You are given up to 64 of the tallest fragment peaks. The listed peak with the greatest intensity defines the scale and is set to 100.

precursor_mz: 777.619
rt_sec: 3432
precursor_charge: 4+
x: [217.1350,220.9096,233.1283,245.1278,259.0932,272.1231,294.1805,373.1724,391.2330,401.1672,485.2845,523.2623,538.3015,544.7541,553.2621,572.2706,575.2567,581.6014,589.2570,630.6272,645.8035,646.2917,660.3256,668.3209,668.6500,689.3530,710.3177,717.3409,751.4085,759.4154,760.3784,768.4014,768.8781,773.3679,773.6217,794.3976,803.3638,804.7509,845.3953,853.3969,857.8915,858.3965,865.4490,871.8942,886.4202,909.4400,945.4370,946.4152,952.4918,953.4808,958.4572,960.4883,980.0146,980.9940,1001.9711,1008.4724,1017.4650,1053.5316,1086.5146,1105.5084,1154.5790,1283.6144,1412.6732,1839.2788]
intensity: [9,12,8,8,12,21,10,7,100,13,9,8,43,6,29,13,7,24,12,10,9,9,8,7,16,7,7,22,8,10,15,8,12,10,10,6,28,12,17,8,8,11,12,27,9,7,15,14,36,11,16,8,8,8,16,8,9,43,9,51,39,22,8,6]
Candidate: FENRDQYSHLLSDHFLPYQGHNSFR (confidence 99%)
Elemental formula: C140H195N41O41
Backbone bonds with an ion: 12 of 24
Protein match: tRNA (guanine(10)-N(2))-methyltransferase TRMT11 (TRMT11, Q7Z4G4)
Precursor neutral mass: 3106.447 Da
Residues the ladder does not order: F1-Q6, Y7-H9, L11-D13, N22-R25
Assigned peaks: y4 at 523.2623; y9-NH3²⁺ at 544.7541; y9²⁺ at 553.2621; b14³⁺ at 581.6014; b9²⁺ at 589.2570; b15³⁺ at 630.6272; b10²⁺ at 645.8035; y5 at 660.3256; b16³⁺ at 668.3209; b16³⁺ isotope at 668.6500; y6 at 717.3409; y19³⁺ at 773.3679; b13²⁺ at 803.3638; y7 at 845.3953; b14²⁺ at 871.8942; y15²⁺ at 909.4400; b15²⁺ at 945.4370; b16²⁺ at 1001.9711; y8 at 1008.4724; y9 at 1105.5084

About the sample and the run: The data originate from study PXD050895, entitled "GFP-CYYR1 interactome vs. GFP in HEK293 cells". Derived from Homo sapiens. Sample conditions: strain: HEK293; material: cell lysate; extract: GFP-Trap affinity pull-down. Protease for the digest: trypsin. Peptides were fragmented with HCD and the spectra were recorded on Q Exactive HF-X.